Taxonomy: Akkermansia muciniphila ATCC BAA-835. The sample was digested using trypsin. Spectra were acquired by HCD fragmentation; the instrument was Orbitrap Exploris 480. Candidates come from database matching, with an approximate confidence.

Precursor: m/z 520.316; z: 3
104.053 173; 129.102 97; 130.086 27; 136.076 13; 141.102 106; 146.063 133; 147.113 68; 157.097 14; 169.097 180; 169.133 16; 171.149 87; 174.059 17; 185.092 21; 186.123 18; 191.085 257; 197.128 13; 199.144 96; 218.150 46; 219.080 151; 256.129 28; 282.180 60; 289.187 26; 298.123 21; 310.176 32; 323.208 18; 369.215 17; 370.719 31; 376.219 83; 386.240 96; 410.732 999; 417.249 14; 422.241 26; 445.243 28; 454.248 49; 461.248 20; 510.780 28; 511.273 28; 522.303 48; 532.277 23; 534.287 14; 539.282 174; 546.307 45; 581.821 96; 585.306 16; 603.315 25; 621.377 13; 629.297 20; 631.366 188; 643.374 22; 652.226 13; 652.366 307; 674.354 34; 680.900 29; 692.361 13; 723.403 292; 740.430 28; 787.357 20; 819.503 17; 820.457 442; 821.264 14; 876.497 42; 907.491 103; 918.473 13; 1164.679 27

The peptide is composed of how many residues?
17 residues in total.

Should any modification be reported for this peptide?
Modifications to report: none.

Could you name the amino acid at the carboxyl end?
Lysine, K.

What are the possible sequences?
VVVPPKGAAPSAVPAAK - high, 99%

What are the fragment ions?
{"y1-H2O": 129.10, "y1-NH3": 130.09, "y1": 147.11, "a2": 171.15, "b2": 199.14, "y2": 218.15, "internal APS": 256.13, "y3": 289.19, "internal PPK": 323.21, "y4-NH3": 369.22, "y8^2": 370.72, "y4": 386.24, "internal PPKGAA": 522.30, "y14^2": 631.37, "y7": 643.37, "y15^2": 680.90, "y8-NH3": 723.40, "y8": 740.43, "b9": 819.50, "y13": 1164.68}

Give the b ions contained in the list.
b2 and b9.

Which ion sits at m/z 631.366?
For m/z 631.366, the assignment is y14^2: the last 14 residues (PPKGAAPSAVPAAK), charge 2+.

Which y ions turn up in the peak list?
y1, y2, y3, y4, y7, y8, y13, y14 and y15.